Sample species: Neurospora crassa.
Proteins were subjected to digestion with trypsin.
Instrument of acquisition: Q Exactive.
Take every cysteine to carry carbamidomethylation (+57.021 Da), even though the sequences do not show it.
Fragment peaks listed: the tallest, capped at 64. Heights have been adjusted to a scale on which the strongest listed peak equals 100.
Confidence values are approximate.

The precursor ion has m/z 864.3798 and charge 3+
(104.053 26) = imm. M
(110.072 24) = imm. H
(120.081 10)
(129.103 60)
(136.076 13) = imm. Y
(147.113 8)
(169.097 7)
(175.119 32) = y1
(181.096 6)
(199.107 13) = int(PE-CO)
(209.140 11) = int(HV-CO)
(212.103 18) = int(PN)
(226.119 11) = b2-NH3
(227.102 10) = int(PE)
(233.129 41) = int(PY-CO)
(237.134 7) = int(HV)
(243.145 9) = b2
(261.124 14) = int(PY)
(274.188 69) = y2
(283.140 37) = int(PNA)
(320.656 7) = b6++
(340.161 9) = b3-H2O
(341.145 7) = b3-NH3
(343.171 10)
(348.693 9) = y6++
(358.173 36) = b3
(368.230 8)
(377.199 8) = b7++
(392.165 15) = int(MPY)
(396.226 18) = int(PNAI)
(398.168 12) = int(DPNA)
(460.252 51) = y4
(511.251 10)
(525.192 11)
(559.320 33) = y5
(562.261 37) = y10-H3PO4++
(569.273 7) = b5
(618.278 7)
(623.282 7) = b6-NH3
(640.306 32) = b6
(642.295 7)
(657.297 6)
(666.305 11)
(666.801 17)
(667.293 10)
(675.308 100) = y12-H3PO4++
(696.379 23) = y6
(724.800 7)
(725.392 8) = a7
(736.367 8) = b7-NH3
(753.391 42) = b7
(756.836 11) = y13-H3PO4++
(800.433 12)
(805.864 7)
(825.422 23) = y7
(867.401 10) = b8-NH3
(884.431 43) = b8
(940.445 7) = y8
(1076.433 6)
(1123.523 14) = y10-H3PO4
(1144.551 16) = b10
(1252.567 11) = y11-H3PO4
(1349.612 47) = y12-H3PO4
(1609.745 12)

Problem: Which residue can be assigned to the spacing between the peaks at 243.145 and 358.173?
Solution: The observed gap, 115.028, agrees with the residue mass of aspartate (D), 115.027.

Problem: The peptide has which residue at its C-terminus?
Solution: Residue: arginine (R).

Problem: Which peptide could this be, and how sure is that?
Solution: KNDPNAIMPYPES[+79.9663]NDEHVGEVR
ID confidence: 99%

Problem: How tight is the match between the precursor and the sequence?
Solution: The calculated value is m/z 864.3793, and the resulting error is +0.6 ppm.